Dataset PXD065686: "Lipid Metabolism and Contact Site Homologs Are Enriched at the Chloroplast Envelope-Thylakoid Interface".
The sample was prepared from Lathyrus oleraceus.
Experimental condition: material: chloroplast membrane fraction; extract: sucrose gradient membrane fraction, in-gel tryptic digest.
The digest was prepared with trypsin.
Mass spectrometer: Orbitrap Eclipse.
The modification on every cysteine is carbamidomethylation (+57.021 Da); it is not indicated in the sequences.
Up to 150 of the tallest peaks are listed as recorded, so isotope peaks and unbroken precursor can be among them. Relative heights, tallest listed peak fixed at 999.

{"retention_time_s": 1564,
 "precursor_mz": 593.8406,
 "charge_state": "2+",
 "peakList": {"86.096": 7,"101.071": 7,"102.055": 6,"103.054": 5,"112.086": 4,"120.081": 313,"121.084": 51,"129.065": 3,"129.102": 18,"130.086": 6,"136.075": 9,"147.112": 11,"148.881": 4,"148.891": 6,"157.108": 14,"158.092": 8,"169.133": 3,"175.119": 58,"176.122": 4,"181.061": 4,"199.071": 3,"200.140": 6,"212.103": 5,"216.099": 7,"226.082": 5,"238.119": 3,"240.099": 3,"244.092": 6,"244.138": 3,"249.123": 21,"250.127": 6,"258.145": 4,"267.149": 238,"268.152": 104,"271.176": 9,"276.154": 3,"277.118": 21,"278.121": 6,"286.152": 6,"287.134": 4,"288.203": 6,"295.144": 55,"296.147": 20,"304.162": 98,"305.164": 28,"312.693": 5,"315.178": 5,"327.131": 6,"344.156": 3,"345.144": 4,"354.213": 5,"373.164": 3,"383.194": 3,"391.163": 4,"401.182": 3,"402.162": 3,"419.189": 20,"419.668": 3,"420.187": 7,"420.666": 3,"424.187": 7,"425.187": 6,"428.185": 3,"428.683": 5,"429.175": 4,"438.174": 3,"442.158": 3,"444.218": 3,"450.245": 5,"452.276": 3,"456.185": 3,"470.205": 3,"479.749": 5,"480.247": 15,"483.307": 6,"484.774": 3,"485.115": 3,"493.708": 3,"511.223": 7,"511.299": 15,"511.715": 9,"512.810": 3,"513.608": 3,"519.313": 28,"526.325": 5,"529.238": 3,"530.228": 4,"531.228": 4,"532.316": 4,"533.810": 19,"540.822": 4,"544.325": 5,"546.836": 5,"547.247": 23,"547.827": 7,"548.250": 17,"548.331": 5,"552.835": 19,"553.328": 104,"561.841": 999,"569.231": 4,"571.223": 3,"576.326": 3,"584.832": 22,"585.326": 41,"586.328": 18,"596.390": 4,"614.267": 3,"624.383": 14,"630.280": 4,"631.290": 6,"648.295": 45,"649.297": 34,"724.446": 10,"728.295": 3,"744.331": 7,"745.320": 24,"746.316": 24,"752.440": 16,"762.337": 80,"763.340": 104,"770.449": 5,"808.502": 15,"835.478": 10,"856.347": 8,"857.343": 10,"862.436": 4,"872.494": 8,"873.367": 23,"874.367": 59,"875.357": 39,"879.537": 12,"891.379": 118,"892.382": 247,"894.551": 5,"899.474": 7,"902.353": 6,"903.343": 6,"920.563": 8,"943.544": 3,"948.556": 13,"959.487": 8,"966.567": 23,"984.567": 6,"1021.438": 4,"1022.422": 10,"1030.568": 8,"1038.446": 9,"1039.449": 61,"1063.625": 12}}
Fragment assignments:
86.10: imm L/I
101.07: imm Q
112.09: imm R-NH3
157.11: y1-H2O
158.09: y1-NH3
175.12: y1
176.12: y1 isotope
244.14: b2
271.18: y2-NH3
288.20: y2
312.69: b6^2
315.18: b3
450.25: b8^2
483.31: a5
511.30: b5
561.84: precursor-CH4SO^2
584.83: precursor-H2O^2
585.33: precursor-NH3^2
596.39: a6
624.38: b6
724.45: a7
752.44: b7
808.50: y7-CH4SO
835.48: b8-CH4SO
872.49: y7
879.54: y8-CH4SO
899.47: b8
943.54: y8
966.57: y9-CH4SO
1030.57: y9
Sequence: RSAPVLQM[Oxidation]IR [high, 90%]
PTMs: oxidation on M8
Formula: C50H91N17O14S
Calculated monoisotopic mass: 1185.6652 Da
Share of listed intensity explained: 35%
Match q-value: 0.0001
Order not fixed by the main ion series: P4-V5
Further peaks fit a co-eluting peptide: FFENTQDER, 2+, precursor 593.26. Ions: b2 295.14, y2 304.16, y3 419.19, b3 424.19, y4 547.25, y5 648.30, y6 762.34, y7 891.38, y8 1038.45